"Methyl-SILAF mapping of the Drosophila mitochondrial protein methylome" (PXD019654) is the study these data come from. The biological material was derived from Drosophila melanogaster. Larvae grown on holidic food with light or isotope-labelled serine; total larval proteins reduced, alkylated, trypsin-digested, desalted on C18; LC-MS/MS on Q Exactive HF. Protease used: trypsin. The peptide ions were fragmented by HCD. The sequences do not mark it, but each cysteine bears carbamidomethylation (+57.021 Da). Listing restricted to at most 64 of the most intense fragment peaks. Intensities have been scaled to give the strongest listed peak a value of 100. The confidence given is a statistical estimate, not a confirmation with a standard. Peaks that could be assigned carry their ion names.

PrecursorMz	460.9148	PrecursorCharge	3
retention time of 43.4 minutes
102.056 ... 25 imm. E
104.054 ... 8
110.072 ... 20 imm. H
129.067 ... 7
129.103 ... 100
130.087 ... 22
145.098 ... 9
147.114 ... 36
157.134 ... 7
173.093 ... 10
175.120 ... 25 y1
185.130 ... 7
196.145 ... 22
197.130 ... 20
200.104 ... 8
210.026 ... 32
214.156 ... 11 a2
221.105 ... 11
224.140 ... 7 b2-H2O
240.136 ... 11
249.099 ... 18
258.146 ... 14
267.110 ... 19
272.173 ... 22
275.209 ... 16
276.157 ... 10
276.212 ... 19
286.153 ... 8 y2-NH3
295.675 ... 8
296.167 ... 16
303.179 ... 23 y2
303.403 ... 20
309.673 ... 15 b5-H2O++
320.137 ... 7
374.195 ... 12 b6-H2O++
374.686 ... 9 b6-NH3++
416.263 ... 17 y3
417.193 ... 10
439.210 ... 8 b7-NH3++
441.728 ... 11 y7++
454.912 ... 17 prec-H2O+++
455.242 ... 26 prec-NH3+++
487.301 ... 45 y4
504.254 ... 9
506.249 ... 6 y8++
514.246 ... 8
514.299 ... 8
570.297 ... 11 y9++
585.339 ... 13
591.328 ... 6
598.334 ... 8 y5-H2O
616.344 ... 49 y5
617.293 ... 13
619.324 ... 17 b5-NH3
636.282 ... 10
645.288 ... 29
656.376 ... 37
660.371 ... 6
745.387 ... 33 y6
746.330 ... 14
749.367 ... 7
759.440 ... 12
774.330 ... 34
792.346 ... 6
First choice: QIKEHEEAIQR [99%]
Mods: none | Calculated monoisotopic mass: 1379.7157 Da | Error: +4.9 ppm | Source protein: ATP synthase F1 subunit epsilon (BcDNA:RE33866, Q0E8X8) | Specificity: one end was not made by the enzyme | Order not fixed by the main ion series: Q1-I2